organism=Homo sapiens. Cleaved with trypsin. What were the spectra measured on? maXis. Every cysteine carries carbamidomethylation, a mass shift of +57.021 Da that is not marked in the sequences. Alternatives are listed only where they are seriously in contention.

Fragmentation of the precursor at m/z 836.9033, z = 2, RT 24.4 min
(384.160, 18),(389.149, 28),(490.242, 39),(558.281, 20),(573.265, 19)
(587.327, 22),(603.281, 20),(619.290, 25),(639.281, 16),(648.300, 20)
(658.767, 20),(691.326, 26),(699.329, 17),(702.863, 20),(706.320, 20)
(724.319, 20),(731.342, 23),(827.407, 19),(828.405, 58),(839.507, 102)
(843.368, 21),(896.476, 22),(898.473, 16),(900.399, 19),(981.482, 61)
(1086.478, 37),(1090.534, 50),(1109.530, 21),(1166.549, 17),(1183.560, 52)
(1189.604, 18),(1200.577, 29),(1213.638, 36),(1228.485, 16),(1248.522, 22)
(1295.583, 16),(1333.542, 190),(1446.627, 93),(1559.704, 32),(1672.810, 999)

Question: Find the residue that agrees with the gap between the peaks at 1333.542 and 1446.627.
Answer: Gap of 113.085 observed, consistent with residue mass 113.084 for leucine or isoleucine (L/I).

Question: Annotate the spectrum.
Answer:
* 490.242 = y4
* 587.327 = b5
* 619.290 = y5
* 658.767 = y11-NH3++
* 706.320 = y6
* 843.368 = y7
* 900.399 = y8
* 1086.478 = y9
* 1183.560 = b10
* 1228.485 = y10-H2O
* 1333.542 = y11
* 1446.627 = y12
* 1559.704 = y13

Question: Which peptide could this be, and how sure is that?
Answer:
  LLISCWGHSEPSMR (confident)

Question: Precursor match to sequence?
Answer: The computed m/z is 836.9003; the error is therefore +3.5 ppm.

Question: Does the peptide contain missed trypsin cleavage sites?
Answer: No, none.